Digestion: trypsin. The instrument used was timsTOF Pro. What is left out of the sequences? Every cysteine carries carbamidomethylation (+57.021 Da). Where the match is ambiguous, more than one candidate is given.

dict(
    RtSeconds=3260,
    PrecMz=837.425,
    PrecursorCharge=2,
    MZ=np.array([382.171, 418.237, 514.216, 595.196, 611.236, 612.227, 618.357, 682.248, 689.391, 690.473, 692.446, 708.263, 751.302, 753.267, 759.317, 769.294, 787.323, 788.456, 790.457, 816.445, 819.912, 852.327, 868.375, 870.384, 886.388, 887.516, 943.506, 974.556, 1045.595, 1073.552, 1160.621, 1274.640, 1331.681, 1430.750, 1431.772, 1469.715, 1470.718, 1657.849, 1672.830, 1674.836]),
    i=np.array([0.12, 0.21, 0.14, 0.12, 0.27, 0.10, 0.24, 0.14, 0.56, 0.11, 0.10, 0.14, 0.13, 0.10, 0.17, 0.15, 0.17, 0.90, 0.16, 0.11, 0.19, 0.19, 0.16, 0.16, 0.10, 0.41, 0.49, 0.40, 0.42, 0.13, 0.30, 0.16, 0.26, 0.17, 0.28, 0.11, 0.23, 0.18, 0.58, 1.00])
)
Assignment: ENVGNDASVVASIGSVR
Confidence: 0.99
Elemental formula: C68H116N22O27 | Backbone bonds with an ion: 10 of 16 | Measured neutral mass: 1672.835 Da | Order not shown by the fragments: E1-N2, G4-N5, S12-I13, G14-R17
Fragment matches: 382.171: b4-H2O+ | 418.237: y4+ | 514.216: b5+ | 611.236: b6-H2O+ | 612.227: b6-NH3+ | 618.357: y6+ | 689.391: y7+ | 759.317: a8+ | 769.294: b8-H2O+ | 787.323: b8+ | 788.456: y8+ | 868.375: b9-H2O+ | 886.388: b9+ | 887.516: y9+ | 974.556: y10+ | 1045.595: y11+ | 1160.621: y12+ | 1331.681: y14+ | 1430.750: y15+